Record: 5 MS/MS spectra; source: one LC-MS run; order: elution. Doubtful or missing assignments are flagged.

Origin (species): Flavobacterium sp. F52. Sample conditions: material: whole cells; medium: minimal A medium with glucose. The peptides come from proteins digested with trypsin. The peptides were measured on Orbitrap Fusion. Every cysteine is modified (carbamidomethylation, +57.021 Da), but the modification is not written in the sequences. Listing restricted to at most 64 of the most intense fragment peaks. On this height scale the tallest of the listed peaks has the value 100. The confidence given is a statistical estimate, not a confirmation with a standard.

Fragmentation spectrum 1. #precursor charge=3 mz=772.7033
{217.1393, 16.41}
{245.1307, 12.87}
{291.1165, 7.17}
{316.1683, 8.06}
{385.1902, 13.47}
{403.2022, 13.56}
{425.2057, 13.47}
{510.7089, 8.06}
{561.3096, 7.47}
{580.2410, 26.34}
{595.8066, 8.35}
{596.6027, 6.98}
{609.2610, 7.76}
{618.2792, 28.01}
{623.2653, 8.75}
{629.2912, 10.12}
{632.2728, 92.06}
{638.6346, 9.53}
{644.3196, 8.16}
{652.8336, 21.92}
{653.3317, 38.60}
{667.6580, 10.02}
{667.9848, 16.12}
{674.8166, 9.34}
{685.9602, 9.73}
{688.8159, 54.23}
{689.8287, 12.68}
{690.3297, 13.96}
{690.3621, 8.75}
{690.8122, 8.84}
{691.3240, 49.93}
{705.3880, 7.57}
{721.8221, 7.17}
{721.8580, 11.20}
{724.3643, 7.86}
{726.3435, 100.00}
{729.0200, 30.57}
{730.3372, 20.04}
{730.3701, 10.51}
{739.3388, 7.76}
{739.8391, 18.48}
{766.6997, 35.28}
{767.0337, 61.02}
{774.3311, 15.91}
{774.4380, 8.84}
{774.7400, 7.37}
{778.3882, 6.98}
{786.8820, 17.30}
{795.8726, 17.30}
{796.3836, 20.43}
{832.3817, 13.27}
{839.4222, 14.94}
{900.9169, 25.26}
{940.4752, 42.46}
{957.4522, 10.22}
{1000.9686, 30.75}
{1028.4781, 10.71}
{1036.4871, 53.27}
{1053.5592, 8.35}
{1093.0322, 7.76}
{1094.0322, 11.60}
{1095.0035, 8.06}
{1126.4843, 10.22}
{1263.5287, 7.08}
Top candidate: MIASLHDEN[Deamidated]NHITIPGFYDK [probable, 85%]; alternatively MIASLHDENN[Deamidated]HITIPGFYDK [outside chance, 10%]
The fragments leave the site open.
PTMs: deamidation on N9; Mass error: -0.5 ppm; Backbone bonds with an ion: 14 of 19
Ions assigned (first sequence):
{217.1393, 16.41} (a2+)
{245.1307, 12.87} (b2+)
{291.1165, 7.17} (?)
{316.1683, 8.06} (b3+)
{385.1902, 13.47} (b4-H2O+)
{403.2022, 13.56} (b4+)
{425.2057, 13.47} (y3+)
{510.7089, 8.06} (?)
{561.3096, 7.47} (?)
{580.2410, 26.34} (internal-PGFYD)
{595.8066, 8.35} (y10++)
{596.6027, 6.98} (?)
{609.2610, 7.76} (?)
{618.2792, 28.01} (?)
{623.2653, 8.75} (b11-H2O++)
{629.2912, 10.12} (y5+)
{632.2728, 92.06} (b11++)
{638.6346, 9.53} (?)
{644.3196, 8.16} (y11-NH3++)
{652.8336, 21.92} (y11++)
{653.3317, 38.60} (?)
{667.6580, 10.02} (?)
{667.9848, 16.12} (?)
{674.8166, 9.34} (?)
{685.9602, 9.73} (?)
{688.8159, 54.23} (b12++)
{689.8287, 12.68} (?)
{690.3297, 13.96} (?)
{690.3621, 8.75} (?)
{690.8122, 8.84} (?)
{691.3240, 49.93} (y18+++)
{705.3880, 7.57} (?)
{721.8221, 7.17} (?)
{721.8580, 11.20} (?)
{724.3643, 7.86} (?)
{726.3435, 100.00} (y6+)
{729.0200, 30.57} (y19+++)
{730.3372, 20.04} (b13-H2O++)
{730.3701, 10.51} (?)
{739.3388, 7.76} (b13++)
{739.8391, 18.48} (?)
{766.6997, 35.28} (precursor-H2O+++)
{767.0337, 61.02} (precursor-NH3+++)
{774.3311, 15.91} (?)
{774.4380, 8.84} (?)
{774.7400, 7.37} (?)
{778.3882, 6.98} (?)
{786.8820, 17.30} (b14-H2O++)
{795.8726, 17.30} (?)
{796.3836, 20.43} (?)
{832.3817, 13.27} (y14++)
{839.4222, 14.94} (y7+)
{900.9169, 25.26} (y15++)
{940.4752, 42.46} (y8+)
{957.4522, 10.22} (y16++)
{1000.9686, 30.75} (y17++)
{1028.4781, 10.71} (?)
{1036.4871, 53.27} (y18++)
{1053.5592, 8.35} (y9+)
{1093.0322, 7.76} (y19++)
{1094.0322, 11.60} (?)
{1095.0035, 8.06} (?)
{1126.4843, 10.22} (b10+)
{1263.5287, 7.08} (b11+)

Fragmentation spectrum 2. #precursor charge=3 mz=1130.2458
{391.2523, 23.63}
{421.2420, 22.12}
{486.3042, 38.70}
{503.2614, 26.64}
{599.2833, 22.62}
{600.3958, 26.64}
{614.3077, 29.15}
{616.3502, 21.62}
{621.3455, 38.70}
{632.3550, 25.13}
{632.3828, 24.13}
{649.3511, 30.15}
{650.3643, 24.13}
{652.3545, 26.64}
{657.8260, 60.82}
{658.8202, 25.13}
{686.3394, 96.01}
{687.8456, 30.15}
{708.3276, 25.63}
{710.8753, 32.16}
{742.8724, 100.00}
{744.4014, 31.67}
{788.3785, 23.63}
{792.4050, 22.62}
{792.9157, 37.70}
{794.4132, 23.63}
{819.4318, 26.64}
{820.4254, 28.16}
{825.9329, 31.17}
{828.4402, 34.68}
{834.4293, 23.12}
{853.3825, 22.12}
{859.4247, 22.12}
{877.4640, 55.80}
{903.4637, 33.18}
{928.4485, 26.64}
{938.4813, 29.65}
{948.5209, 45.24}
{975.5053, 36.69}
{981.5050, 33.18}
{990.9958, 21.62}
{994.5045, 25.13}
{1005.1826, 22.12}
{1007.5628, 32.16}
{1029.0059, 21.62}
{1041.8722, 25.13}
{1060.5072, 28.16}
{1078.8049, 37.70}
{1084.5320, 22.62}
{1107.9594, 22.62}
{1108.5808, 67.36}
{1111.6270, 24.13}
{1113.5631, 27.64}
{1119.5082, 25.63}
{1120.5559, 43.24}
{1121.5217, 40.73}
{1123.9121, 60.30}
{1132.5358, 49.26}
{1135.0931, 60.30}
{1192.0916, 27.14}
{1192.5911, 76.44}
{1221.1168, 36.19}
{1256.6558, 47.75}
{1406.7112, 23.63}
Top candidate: TYLSLALDKPANDISAMVIGGHGDTTM[Oxidation]IPLTR as its M+1 isotope [uncertain, 60%]; alternatively TYLSLALDKPAN[Deamidated]DISAMVIGGHGDTTM[Oxidation]IPLTR [outside chance, 25%]
Deamidation and a 13C precursor both add about 1 Da.
From protein: Malate dehydrogenase (mdh, A0AAC9GGR4)
Ions assigned (first sequence):
{391.2523, 23.63} (?)
{421.2420, 22.12} (?)
{486.3042, 38.70} (y4+)
{503.2614, 26.64} (?)
{599.2833, 22.62} (?)
{600.3958, 26.64} (?)
{614.3077, 29.15} (?)
{616.3502, 21.62} (?)
{621.3455, 38.70} (?)
{632.3550, 25.13} (?)
{632.3828, 24.13} (?)
{649.3511, 30.15} (b6+)
{650.3643, 24.13} (?)
{652.3545, 26.64} (?)
{657.8260, 60.82} (y12++)
{658.8202, 25.13} (?)
{686.3394, 96.01} (y13++)
{687.8456, 30.15} (?)
{708.3276, 25.63} (?)
{710.8753, 32.16} (y14-CH4SO++)
{742.8724, 100.00} (y14++)
{744.4014, 31.67} (?)
{788.3785, 23.63} (?)
{792.4050, 22.62} (y15++)
{792.9157, 37.70} (b15-H2O++)
{794.4132, 23.63} (?)
{819.4318, 26.64} (?)
{820.4254, 28.16} (?)
{825.9329, 31.17} (?)
{828.4402, 34.68} (b16-H2O++)
{834.4293, 23.12} (?)
{853.3825, 22.12} (?)
{859.4247, 22.12} (?)
{877.4640, 55.80} (b8+)
{903.4637, 33.18} (?)
{928.4485, 26.64} (y18-NH3++)
{938.4813, 29.65} (?)
{948.5209, 45.24} (y8+)
{975.5053, 36.69} (?)
{981.5050, 33.18} (?)
{990.9958, 21.62} (?)
{994.5045, 25.13} (?)
{1005.1826, 22.12} (?)
{1007.5628, 32.16} (?)
{1029.0059, 21.62} (?)
{1041.8722, 25.13} (y30+++)
{1060.5072, 28.16} (?)
{1078.8049, 37.70} (?)
{1084.5320, 22.62} (?)
{1107.9594, 22.62} (?)
{1108.5808, 67.36} (precursor-CH4SO+++)
{1111.6270, 24.13} (?)
{1113.5631, 27.64} (?)
{1119.5082, 25.63} (?)
{1120.5559, 43.24} (y10+)
{1121.5217, 40.73} (?)
{1123.9121, 60.30} (precursor-H2O+++)
{1132.5358, 49.26} (?)
{1135.0931, 60.30} (?)
{1192.0916, 27.14} (y23++)
{1192.5911, 76.44} (y23++ isotope)
{1221.1168, 36.19} (?)
{1256.6558, 47.75} (?)
{1406.7112, 23.63} (?)

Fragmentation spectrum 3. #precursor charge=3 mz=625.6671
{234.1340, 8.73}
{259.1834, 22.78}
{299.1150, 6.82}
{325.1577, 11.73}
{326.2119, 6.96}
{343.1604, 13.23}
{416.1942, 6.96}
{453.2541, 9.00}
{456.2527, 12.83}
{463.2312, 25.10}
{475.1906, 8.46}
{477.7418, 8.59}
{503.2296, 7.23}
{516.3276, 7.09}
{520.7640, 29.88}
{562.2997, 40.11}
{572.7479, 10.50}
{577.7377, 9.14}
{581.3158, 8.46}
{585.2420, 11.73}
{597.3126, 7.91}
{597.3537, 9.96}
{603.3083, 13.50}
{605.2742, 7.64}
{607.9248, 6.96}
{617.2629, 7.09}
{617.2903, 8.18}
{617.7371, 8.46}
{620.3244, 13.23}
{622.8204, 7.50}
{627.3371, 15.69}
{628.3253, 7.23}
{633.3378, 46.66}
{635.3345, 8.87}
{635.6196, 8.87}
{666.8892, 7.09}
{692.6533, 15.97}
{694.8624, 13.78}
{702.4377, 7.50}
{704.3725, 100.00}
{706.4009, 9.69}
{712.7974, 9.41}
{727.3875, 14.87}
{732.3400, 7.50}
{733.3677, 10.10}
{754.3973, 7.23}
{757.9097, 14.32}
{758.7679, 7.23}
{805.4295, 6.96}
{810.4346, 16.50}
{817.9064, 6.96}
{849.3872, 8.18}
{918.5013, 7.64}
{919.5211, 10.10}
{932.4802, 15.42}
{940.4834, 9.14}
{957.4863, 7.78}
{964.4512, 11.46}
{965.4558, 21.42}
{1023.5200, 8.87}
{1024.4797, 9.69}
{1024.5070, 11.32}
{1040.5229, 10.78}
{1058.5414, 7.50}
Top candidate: VN[Deamidated]QIGTLTETIAAVNMAK [probable, 85%]; alternatively VNQ[Deamidated]IGTLTETIAAVNMAK [outside chance, 10%]
The fragments leave the site open.
PTMs: deamidation on N2; Mass error: -1.3 ppm; Backbone bonds with an ion: 7 of 17; From protein: Enolase (eno, A0A1G5J9T9)
Ions assigned (first sequence):
{234.1340, 8.73} (?)
{259.1834, 22.78} (?)
{299.1150, 6.82} (?)
{325.1577, 11.73} (?)
{326.2119, 6.96} (?)
{343.1604, 13.23} (b3+)
{416.1942, 6.96} (internal-AVNM)
{453.2541, 9.00} (?)
{456.2527, 12.83} (?)
{463.2312, 25.10} (y4+)
{475.1906, 8.46} (?)
{477.7418, 8.59} (?)
{503.2296, 7.23} (?)
{516.3276, 7.09} (?)
{520.7640, 29.88} (?)
{562.2997, 40.11} (y5+)
{572.7479, 10.50} (?)
{577.7377, 9.14} (?)
{581.3158, 8.46} (?)
{585.2420, 11.73} (?)
{597.3126, 7.91} (?)
{597.3537, 9.96} (?)
{603.3083, 13.50} (?)
{605.2742, 7.64} (?)
{607.9248, 6.96} (?)
{617.2629, 7.09} (?)
{617.2903, 8.18} (?)
{617.7371, 8.46} (?)
{620.3244, 13.23} (?)
{622.8204, 7.50} (?)
{627.3371, 15.69} (?)
{628.3253, 7.23} (?)
{633.3378, 46.66} (y6+)
{635.3345, 8.87} (?)
{635.6196, 8.87} (?)
{666.8892, 7.09} (?)
{692.6533, 15.97} (?)
{694.8624, 13.78} (?)
{702.4377, 7.50} (?)
{704.3725, 100.00} (y7+)
{706.4009, 9.69} (?)
{712.7974, 9.41} (?)
{727.3875, 14.87} (?)
{732.3400, 7.50} (?)
{733.3677, 10.10} (?)
{754.3973, 7.23} (?)
{757.9097, 14.32} (y15-H2O++)
{758.7679, 7.23} (?)
{805.4295, 6.96} (?)
{810.4346, 16.50} (b8-H2O+)
{817.9064, 6.96} (?)
{849.3872, 8.18} (?)
{918.5013, 7.64} (y9+)
{919.5211, 10.10} (?)
{932.4802, 15.42} (?)
{940.4834, 9.14} (?)
{957.4863, 7.78} (b9+)
{964.4512, 11.46} (?)
{965.4558, 21.42} (?)
{1023.5200, 8.87} (?)
{1024.4797, 9.69} (?)
{1024.5070, 11.32} (?)
{1040.5229, 10.78} (b10-H2O+)
{1058.5414, 7.50} (b10+)

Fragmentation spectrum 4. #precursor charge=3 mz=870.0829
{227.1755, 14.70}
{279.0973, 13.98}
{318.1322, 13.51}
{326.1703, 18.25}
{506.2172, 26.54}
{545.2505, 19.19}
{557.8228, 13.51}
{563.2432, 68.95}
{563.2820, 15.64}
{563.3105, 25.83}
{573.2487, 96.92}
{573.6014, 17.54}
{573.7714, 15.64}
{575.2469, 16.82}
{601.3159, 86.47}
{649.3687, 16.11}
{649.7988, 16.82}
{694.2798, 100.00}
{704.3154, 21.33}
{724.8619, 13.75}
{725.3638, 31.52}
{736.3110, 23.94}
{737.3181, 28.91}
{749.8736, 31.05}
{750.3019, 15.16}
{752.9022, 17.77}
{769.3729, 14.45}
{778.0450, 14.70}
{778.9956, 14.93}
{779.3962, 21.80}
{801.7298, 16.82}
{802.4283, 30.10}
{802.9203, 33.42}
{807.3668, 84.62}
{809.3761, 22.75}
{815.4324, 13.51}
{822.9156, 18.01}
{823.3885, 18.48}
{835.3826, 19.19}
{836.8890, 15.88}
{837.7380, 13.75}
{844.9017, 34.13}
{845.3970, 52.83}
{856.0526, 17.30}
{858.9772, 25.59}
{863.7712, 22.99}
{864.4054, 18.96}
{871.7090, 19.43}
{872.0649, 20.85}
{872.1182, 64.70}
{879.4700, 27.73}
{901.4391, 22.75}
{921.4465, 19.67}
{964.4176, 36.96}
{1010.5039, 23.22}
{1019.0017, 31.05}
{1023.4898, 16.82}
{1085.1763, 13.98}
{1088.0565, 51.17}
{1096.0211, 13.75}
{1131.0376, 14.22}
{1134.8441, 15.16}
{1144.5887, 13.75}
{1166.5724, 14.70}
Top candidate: TDQN[Deamidated]IYDLSLNEPLAIIMGSEDR [favoured, 65%]; alternatively TDQ[Deamidated]NIYDLSLNEPLAIIMGSEDR [outside chance, 20%]
The fragments leave the site open.
Ions assigned (first sequence):
{227.1755, 14.70} (?)
{279.0973, 13.98} (?)
{318.1322, 13.51} (?)
{326.1703, 18.25} (?)
{506.2172, 26.54} (y4+)
{545.2505, 19.19} (a5+)
{557.8228, 13.51} (?)
{563.2432, 68.95} (y5+)
{563.2820, 15.64} (?)
{563.3105, 25.83} (?)
{573.2487, 96.92} (b5+)
{573.6014, 17.54} (?)
{573.7714, 15.64} (?)
{575.2469, 16.82} (?)
{601.3159, 86.47} (y11++)
{649.3687, 16.11} (?)
{649.7988, 16.82} (?)
{694.2798, 100.00} (y6+)
{704.3154, 21.33} (?)
{724.8619, 13.75} (?)
{725.3638, 31.52} (?)
{736.3110, 23.94} (b6+)
{737.3181, 28.91} (?)
{749.8736, 31.05} (?)
{750.3019, 15.16} (?)
{752.9022, 17.77} (?)
{769.3729, 14.45} (?)
{778.0450, 14.70} (?)
{778.9956, 14.93} (?)
{779.3962, 21.80} (y14++)
{801.7298, 16.82} (?)
{802.4283, 30.10} (?)
{802.9203, 33.42} (?)
{807.3668, 84.62} (y7+)
{809.3761, 22.75} (?)
{815.4324, 13.51} (?)
{822.9156, 18.01} (y15++)
{823.3885, 18.48} (?)
{835.3826, 19.19} (?)
{836.8890, 15.88} (?)
{837.7380, 13.75} (?)
{844.9017, 34.13} (?)
{845.3970, 52.83} (?)
{856.0526, 17.30} (?)
{858.9772, 25.59} (?)
{863.7712, 22.99} (?)
{864.4054, 18.96} (precursor-NH3+++)
{871.7090, 19.43} (?)
{872.0649, 20.85} (?)
{872.1182, 64.70} (?)
{879.4700, 27.73} (y16++)
{901.4391, 22.75} (?)
{921.4465, 19.67} (?)
{964.4176, 36.96} (b8+)
{1010.5039, 23.22} (?)
{1019.0017, 31.05} (?)
{1023.4898, 16.82} (?)
{1085.1763, 13.98} (?)
{1088.0565, 51.17} (?)
{1096.0211, 13.75} (?)
{1131.0376, 14.22} (?)
{1134.8441, 15.16} (?)
{1144.5887, 13.75} (?)
{1166.5724, 14.70} (?)

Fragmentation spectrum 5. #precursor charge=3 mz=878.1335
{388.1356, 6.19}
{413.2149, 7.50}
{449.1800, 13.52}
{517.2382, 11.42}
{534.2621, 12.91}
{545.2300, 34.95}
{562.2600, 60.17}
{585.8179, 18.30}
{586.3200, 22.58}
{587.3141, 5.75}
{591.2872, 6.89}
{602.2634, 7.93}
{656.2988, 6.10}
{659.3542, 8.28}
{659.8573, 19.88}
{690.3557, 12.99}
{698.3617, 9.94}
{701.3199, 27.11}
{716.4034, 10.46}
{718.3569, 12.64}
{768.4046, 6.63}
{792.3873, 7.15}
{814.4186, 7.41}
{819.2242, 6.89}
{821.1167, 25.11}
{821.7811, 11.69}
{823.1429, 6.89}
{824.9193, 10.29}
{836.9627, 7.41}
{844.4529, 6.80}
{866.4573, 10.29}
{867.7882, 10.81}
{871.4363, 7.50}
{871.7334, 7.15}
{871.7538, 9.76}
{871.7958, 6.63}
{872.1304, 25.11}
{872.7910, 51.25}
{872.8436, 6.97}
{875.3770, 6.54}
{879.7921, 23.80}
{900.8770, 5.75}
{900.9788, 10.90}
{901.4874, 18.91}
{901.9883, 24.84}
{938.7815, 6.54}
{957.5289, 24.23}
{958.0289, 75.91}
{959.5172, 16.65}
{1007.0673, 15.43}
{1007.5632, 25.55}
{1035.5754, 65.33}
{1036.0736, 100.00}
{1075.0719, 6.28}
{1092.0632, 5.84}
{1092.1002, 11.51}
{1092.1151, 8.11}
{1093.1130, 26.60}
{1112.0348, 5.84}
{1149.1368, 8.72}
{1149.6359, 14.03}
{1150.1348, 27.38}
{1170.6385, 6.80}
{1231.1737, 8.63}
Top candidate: GNYNLGVLEQIIFPEIDIDKVN[Deamidated]K [uncertain, 40%]; alternatively GNYNLGVLEQ[Deamidated]IIFPEIDIDKVNK [outside chance, 35%]
The fragments leave the site open.
Ions assigned (first sequence):
{388.1356, 6.19} (?)
{413.2149, 7.50} (?)
{449.1800, 13.52} (b4+)
{517.2382, 11.42} (?)
{534.2621, 12.91} (?)
{545.2300, 34.95} (b5-NH3+)
{562.2600, 60.17} (b5+)
{585.8179, 18.30} (?)
{586.3200, 22.58} (y10++)
{587.3141, 5.75} (y5-NH3+)
{591.2872, 6.89} (?)
{602.2634, 7.93} (b6-NH3+)
{656.2988, 6.10} (?)
{659.3542, 8.28} (?)
{659.8573, 19.88} (y11++)
{690.3557, 12.99} (a7+)
{698.3617, 9.94} (?)
{701.3199, 27.11} (b7-NH3+)
{716.4034, 10.46} (y12++)
{718.3569, 12.64} (b7+)
{768.4046, 6.63} (?)
{792.3873, 7.15} (?)
{814.4186, 7.41} (b8-NH3+)
{819.2242, 6.89} (?)
{821.1167, 25.11} (y21+++)
{821.7811, 11.69} (?)
{823.1429, 6.89} (?)
{824.9193, 10.29} (?)
{836.9627, 7.41} (y14++)
{844.4529, 6.80} (?)
{866.4573, 10.29} (?)
{867.7882, 10.81} (?)
{871.4363, 7.50} (?)
{871.7334, 7.15} (?)
{871.7538, 9.76} (?)
{871.7958, 6.63} (?)
{872.1304, 25.11} (precursor-H2O+++)
{872.7910, 51.25} (?)
{872.8436, 6.97} (?)
{875.3770, 6.54} (?)
{879.7921, 23.80} (?)
{900.8770, 5.75} (?)
{900.9788, 10.90} (?)
{901.4874, 18.91} (y15++)
{901.9883, 24.84} (y15++ isotope)
{938.7815, 6.54} (?)
{957.5289, 24.23} (?)
{958.0289, 75.91} (y16++)
{959.5172, 16.65} (?)
{1007.0673, 15.43} (?)
{1007.5632, 25.55} (y17++)
{1035.5754, 65.33} (?)
{1036.0736, 100.00} (y18++)
{1075.0719, 6.28} (?)
{1092.0632, 5.84} (?)
{1092.1002, 11.51} (?)
{1092.1151, 8.11} (?)
{1093.1130, 26.60} (?)
{1112.0348, 5.84} (?)
{1149.1368, 8.72} (?)
{1149.6359, 14.03} (y20++)
{1150.1348, 27.38} (y20++ isotope)
{1170.6385, 6.80} (?)
{1231.1737, 8.63} (y21++)